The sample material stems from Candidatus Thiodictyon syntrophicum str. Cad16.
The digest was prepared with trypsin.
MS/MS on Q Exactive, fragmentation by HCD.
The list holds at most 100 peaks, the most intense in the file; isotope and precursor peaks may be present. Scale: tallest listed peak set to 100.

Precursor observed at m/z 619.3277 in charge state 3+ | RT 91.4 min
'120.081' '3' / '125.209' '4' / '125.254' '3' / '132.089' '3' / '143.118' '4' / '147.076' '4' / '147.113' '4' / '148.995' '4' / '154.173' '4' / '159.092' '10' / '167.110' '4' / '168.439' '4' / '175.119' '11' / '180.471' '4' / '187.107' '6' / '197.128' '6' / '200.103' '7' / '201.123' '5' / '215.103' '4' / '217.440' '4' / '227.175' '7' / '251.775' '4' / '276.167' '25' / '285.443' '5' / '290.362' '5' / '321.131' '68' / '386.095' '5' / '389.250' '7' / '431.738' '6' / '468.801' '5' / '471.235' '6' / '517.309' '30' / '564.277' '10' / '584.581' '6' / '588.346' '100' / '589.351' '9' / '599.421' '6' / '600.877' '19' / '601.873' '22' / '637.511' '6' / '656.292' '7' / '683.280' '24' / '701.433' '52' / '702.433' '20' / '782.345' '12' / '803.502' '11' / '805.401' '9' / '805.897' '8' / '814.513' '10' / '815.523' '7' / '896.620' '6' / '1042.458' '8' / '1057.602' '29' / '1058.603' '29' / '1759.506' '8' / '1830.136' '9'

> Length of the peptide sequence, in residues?
Peptide length = 18 residues.

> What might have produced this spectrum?
WGGAVDNVGGELLAQITR
Certainty: secure, 99%

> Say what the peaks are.
mz,ion
175.12,y1
276.17,y2
389.25,y3
517.31,y4
588.35,y5
701.43,y6
814.51,y7
1057.60,y10
471.24,b5
1042.46,b11
683.28,b7-NH3
782.35,b8-NH3
187.11,internal VD-CO
200.10,internal AQ
215.10,internal VD
227.18,internal LL
159.09,imm W
589.35,y5 iso1
702.43,y6 iso1
815.52,y7 iso1
1058.60,y10 iso1

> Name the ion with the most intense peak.
m/z 588.346 is y5: the last 5 residues (AQITR), charge 1+.

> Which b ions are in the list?
b5 and b11.

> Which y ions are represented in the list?
y1, y2, y3, y4, y5, y6, y7 and y10.

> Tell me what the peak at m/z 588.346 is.
Assignment for m/z 588.346: y5, i.e. the last 5 residues (AQITR), charge 1+.